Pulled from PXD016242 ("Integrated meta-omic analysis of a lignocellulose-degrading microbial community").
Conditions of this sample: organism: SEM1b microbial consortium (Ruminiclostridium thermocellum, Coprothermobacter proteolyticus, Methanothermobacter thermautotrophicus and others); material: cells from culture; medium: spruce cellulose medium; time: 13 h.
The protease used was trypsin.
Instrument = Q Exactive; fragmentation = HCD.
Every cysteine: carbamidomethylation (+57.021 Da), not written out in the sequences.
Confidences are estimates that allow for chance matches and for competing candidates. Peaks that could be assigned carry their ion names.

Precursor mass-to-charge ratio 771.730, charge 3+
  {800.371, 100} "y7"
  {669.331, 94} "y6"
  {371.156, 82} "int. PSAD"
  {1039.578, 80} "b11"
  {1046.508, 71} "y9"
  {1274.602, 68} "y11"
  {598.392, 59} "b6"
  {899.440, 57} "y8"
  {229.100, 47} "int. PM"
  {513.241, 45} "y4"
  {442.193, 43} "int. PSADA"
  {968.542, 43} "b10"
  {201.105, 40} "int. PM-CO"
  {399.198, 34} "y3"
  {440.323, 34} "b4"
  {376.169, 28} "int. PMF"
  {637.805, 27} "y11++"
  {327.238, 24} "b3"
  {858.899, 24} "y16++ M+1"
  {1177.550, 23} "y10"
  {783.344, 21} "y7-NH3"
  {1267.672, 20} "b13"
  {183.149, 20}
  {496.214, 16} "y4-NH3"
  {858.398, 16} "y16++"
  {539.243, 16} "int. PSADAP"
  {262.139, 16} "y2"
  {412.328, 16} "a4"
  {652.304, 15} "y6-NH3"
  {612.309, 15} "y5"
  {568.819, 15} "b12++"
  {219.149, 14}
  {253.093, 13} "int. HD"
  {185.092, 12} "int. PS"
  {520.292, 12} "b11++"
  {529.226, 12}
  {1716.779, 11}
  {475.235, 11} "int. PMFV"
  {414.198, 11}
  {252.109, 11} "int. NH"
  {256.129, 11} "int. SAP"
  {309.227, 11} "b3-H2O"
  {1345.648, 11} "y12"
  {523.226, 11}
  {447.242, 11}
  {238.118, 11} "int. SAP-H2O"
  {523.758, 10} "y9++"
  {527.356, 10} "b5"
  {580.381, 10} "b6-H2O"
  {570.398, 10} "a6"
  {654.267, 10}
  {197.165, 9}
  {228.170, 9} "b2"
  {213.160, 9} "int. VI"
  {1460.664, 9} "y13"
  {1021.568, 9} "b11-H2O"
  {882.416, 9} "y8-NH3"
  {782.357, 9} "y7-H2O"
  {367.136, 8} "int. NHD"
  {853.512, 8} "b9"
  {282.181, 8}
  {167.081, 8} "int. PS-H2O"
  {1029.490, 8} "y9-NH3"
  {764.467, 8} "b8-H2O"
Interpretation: KVVISAPSADAPMFVMGVNHDK
Estimated probability: 99%
Share of listed intensity explained: 92%
Bond coverage: 17 of 21
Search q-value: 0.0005
From protein: Glyceraldehyde-3-phosphate dehydrogenase (Cthe_0137, A3DBP9)
Residues: 117-138
Taxon: Acetivibrio thermocellus
Order taken from the database: K1-V2, P7-A9, D21-K22